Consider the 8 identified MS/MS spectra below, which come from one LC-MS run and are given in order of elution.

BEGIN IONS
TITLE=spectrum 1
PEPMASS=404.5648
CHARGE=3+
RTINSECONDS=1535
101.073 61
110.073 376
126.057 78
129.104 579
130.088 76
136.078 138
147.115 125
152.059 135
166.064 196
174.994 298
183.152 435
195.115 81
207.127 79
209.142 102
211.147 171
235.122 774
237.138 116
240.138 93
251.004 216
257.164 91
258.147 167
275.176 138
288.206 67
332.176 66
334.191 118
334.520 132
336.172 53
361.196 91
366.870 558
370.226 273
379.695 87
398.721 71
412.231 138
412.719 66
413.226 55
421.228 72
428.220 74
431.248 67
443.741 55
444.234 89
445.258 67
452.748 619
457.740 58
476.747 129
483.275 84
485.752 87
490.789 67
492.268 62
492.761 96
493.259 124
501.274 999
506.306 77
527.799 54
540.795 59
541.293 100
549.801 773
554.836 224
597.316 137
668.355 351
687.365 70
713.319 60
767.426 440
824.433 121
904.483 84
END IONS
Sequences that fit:
1. LPPHVANAHQK | secure, 99%
Modified residues: none | Chemical formula: C54H86N18O14 | Calculated mass: 1210.6571 Da | Specificity: one end was not made by the enzyme
Ions assigned: Q immonium = 101.07 | H immonium = 110.07 | y1-H2O = 129.10 | y1-NH3 = 130.09 | y1 = 147.12 | a2 = 183.15 | internal-PP = 195.12 | internal-PH-CO = 207.13 | internal-HV-CO = 209.14 | b2 = 211.15 | internal-PH = 235.12 | internal-HV = 237.14 | y2-H2O = 257.16 | y2-NH3 = 258.15 | y2 = 275.18 | internal-PPH = 332.18 | internal-PHV = 334.19 | y9 3+ = 334.52 | y10 3+ = 366.87 | y3 = 412.23 | internal-PPHV = 431.25 | y8-NH3 2+ = 444.23 | b4 = 445.26 | y8 2+ = 452.75 | y4 = 483.28 | y9-NH3 2+ = 492.76 | y9 2+ = 501.27 | y10-NH3 2+ = 541.29 | y10 2+ = 549.80 | y5 = 597.32 | y6 = 668.36 | y7 = 767.43 | y8 = 904.48

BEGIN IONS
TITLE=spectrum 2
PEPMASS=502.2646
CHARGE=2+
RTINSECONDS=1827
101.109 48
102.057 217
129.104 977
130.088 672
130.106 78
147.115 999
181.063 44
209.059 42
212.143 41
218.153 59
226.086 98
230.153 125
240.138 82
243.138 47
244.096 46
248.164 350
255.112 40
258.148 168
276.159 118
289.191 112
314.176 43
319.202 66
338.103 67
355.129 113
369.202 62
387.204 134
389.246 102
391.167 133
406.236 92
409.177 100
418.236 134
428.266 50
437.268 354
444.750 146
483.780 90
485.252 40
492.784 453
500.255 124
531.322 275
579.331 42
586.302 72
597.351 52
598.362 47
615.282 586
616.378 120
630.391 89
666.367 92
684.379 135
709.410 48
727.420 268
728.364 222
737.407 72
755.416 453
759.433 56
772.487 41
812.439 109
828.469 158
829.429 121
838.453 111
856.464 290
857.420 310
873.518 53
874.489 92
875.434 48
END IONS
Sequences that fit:
1. ENEVIEAAK selected as M+1 | secure, 99%
Modified residues: none | Chemical formula: C42H71N11O17 | Calculated mass: 1001.5029 Da
Ions assigned: K immonium = 101.11 | a1 = 102.06 | y1-H2O = 129.10 | y1-NH3 = 130.09 | y1-H2O 13C = 130.11 | y1 = 147.12 | y2 = 218.15 | b2-H2O = 226.09 | b2 = 244.10 | y3 = 289.19 | internal-IEA = 314.18 | b3-H2O = 355.13 | y4 = 418.24 | y5 = 531.32 | y6 = 630.39 | y7 = 759.43
Apparently also in the isolation window: DRLDDIEK (2+, m/z 502.26): y2 = 276.16 | y3 = 389.25 | b4 = 500.26 | b5 = 615.28 | b6 = 728.36

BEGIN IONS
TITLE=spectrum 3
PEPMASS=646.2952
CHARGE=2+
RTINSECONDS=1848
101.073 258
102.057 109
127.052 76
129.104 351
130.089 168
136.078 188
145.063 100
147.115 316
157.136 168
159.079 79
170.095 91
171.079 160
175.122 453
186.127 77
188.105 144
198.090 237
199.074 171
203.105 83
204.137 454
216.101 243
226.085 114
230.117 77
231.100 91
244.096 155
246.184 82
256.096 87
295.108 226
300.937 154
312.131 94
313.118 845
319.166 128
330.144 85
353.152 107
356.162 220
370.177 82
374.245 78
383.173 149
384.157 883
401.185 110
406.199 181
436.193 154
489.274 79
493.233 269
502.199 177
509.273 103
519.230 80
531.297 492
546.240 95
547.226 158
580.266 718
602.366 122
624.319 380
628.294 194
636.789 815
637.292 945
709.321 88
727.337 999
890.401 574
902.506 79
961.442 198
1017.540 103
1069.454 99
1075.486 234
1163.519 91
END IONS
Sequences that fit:
1. QSNAYFSSSDGK selected as M+1 | secure, 99%
Modified residues: none | Chemical formula: C54H79N15O22 | Calculated mass: 1289.5524 Da
Ions assigned: a1 = 101.07 | y1-H2O = 129.10 | y1-NH3 = 130.09 | Y immonium = 136.08 | y1 = 147.12 | y2-H2O = 186.13 | a2 = 188.11 | b2-H2O = 198.09 | b2-NH3 = 199.07 | y2 = 204.14 | b2 = 216.10 | b3-H2O = 312.13 | b3-NH3 = 313.12 | y3 = 319.17 | b3 = 330.14 | b4-H2O = 383.17 | b4-NH3 = 384.16 | b4 = 401.19 | y4 = 406.20 | internal-SNAY = 436.19 | y5 = 493.23 | b5-H2O = 546.24 | b5-NH3 = 547.23 | y6 = 580.27 | precursor-H2O 2+ = 636.79 | precursor-H2O 2+ 13C = 637.29 | y7-H2O = 709.32 | y7 = 727.34 | y8 = 890.40 | y9 = 961.44 | y10 = 1075.49

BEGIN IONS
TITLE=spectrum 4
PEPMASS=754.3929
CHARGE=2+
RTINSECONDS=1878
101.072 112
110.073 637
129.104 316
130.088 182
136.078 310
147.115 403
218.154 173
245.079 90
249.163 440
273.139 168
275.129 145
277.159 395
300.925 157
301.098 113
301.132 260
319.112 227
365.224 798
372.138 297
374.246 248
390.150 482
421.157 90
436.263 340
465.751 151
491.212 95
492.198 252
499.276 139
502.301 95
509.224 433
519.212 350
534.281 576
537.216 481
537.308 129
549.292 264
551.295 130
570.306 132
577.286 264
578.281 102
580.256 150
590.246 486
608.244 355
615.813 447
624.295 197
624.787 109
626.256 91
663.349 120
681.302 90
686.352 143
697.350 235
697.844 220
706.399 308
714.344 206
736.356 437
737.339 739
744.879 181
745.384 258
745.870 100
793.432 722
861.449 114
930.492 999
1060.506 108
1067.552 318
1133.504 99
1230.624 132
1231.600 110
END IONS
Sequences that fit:
1. IYYHHSGFQGGLK selected as M+1 | secure, 99%
Modified residues: none | Chemical formula: C71H99N19O18 | Calculated mass: 1505.7415 Da
Ions assigned: Q immonium = 101.07 | H immonium = 110.07 | y1-H2O = 129.10 | y1-NH3 = 130.09 | Y immonium = 136.08 | y1 = 147.12 | a2 = 249.16 | internal-YH-CO = 273.14 | internal-HH = 275.13 | b2 = 277.16 | internal-YH = 301.13 | y4 = 374.25 | y9 2+ = 465.75 | y5 = 502.30 | y10 2+ = 534.28 | a4 = 549.29 | b4 = 577.29 | y11 2+ = 615.81 | b11 2+ = 624.30 | a5 = 686.35 | y12 2+ = 697.35 | y7 = 706.40 | b5 = 714.34 | precursor-H2O 2+ = 744.88 | precursor-H2O 2+ 13C = 745.38 | y8 = 793.43 | y9 = 930.49 | y10 = 1067.55 | y11 = 1230.62

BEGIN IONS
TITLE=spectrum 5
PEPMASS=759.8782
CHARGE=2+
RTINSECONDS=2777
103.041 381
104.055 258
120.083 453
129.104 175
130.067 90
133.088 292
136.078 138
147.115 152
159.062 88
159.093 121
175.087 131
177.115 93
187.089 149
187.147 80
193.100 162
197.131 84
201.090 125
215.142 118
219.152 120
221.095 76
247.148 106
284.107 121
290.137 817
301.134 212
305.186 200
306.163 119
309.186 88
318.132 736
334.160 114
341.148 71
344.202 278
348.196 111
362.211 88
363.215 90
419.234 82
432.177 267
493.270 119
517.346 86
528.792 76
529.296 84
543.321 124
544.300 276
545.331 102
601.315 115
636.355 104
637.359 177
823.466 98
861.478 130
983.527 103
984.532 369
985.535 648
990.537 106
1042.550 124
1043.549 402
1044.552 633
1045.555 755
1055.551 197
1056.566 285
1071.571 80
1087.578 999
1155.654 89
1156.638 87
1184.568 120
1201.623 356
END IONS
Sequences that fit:
1. MWNPENTELVSAK | probable, 85%
Modified residues: none | Chemical formula: C66H103N17O22S | Calculated mass: 1517.7184 Da | Specificity: one end was not made by the enzyme
Ions assigned: M immonium = 104.06 | y1-H2O = 129.10 | y1 = 147.12 | W immonium = 159.09 | a2 = 290.14 | y3 = 305.19 | b2 = 318.13 | internal-NPE = 341.15 | b3 = 432.18 | y5 = 517.35 | y11 2+ = 601.32 | y8 = 861.48 | y10 = 1087.58 | y11 = 1201.62

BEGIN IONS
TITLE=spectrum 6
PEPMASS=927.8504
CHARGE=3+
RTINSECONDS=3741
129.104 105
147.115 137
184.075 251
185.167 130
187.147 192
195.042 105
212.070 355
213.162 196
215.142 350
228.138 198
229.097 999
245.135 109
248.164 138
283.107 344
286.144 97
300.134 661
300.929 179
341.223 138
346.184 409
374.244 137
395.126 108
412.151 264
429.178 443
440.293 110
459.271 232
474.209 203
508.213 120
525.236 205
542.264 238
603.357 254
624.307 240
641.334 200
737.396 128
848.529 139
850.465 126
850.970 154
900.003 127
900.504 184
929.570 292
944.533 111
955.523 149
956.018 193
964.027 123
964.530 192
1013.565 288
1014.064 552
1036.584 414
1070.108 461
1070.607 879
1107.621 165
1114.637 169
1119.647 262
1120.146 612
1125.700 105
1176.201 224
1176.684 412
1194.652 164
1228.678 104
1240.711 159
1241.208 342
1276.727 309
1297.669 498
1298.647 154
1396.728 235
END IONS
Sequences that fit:
1. NNAELVIVQVLDDNKGLNNITQNLK selected as M+2 | secure, 98%
Modified residues: none | Chemical formula: C119H203N35O41 | Calculated mass: 2778.4876 Da
Ions assigned: y1-H2O = 129.10 | y1 = 147.12 | internal-LV-CO = 185.17 | internal-IT-CO = 187.15 | b2-NH3 = 212.07 | internal-LV = 213.16 | internal-IT = 215.14 | internal-VQ = 228.14 | b2 = 229.10 | b3-NH3 = 283.11 | b3 = 300.13 | internal-IVQ = 341.22 | y3 = 374.24 | b4-NH3 = 412.15 | b4 = 429.18 | internal-VIVQ = 440.29 | b5-NH3 = 525.24 | b5 = 542.26 | y5 = 603.36 | b6-NH3 = 624.31 | b6 = 641.33 | b7-NH3 = 737.40 | y15 2+ = 850.47 | y15 2+ 13C = 850.97 | y16 2+ = 900.00 | y16 2+ 13C = 900.50 | y8 = 944.53 | y17-NH3 2+ = 955.52 | y17-NH3 2+ 13C = 956.02 | y17 2+ = 964.03 | b9-NH3 = 964.53 | y18 2+ = 1013.57 | y18 2+ 13C = 1014.06 | y19 2+ = 1070.11 | y19 2+ 13C = 1070.61 | y10 = 1114.64 | y20 2+ = 1119.65 | y20 2+ 13C = 1120.15 | y21 2+ = 1176.20 | b11-NH3 = 1176.68 | b22-H2O 2+ = 1194.65 | y22 2+ = 1240.71 | y22 2+ 13C = 1241.21

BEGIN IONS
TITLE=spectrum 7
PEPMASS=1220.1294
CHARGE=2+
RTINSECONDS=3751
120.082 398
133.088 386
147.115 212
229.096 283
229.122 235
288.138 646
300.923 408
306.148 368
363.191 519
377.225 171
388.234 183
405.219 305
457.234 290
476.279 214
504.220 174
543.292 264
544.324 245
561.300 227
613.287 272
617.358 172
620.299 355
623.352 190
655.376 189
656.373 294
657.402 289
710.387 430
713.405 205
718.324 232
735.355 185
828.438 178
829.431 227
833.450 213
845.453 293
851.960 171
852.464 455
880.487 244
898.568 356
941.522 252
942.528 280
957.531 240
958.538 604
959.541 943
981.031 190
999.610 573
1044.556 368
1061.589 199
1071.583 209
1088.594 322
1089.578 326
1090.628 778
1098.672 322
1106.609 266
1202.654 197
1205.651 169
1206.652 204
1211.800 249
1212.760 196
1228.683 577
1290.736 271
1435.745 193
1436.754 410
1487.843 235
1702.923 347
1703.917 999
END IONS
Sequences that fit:
1. GTFVSENPGLTEDPLGLSFITDK selected as M+2 | probable, 95%
Modified residues: none | Chemical formula: C109H169N25O38 | Calculated mass: 2436.2060 Da
Ions assigned: F immonium = 120.08 | y1 = 147.12 | b3-H2O = 288.14 | b3 = 306.15 | y3 = 363.19 | a4 = 377.23 | b4 = 405.22 | y4 = 476.28 | internal-PGLTED = 613.29 | y5 = 623.35 | y6 = 710.39 | b7-NH3 = 718.32 | y16 2+ = 851.96 | y16 2+ 13C = 852.46 | y8 = 880.49 | y10 = 1090.63 | y11 = 1205.65 | y11 13C = 1206.65 | y13 = 1435.75 | y13 13C = 1436.75 | y16 = 1702.92 | y16 13C = 1703.92

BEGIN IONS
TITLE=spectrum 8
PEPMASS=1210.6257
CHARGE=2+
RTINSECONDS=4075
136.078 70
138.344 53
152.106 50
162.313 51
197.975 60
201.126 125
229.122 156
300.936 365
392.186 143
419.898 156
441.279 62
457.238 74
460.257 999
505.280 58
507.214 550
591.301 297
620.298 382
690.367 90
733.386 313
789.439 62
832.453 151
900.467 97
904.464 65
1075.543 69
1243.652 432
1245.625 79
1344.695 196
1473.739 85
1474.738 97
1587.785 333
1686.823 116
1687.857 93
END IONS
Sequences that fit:
1. DIYDILVNETPIEDVVMPTSR selected as M+1 | secure, 99%
Modified residues: none | Chemical formula: C106H171N25O37S | Calculated mass: 2418.1988 Da
Ions assigned: Y immonium = 136.08 | a2 = 201.13 | b2 = 229.12 | b3 = 392.19 | internal-DILV = 441.28 | internal-IEDV = 457.24 | y4 = 460.26 | b4 = 507.21 | y5 = 591.30 | b5 = 620.30 | y6 = 690.37 | b6 = 733.39 | y7 = 789.44 | b7 = 832.45 | y16 2+ = 900.47 | y8 = 904.46 | b9 = 1075.54 | y11 = 1243.65 | y12 = 1344.70 | y13 = 1473.74 | y13 13C = 1474.74 | y14 = 1587.79

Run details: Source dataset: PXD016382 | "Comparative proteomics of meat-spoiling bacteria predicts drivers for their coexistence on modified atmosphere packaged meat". Recorded for this sample: material: bacterial cells; medium: meat simulation medium; time: exponential growth phase. enzyme=trypsin. The spectra come from Q Exactive HF-X, and fragmentation was by HCD.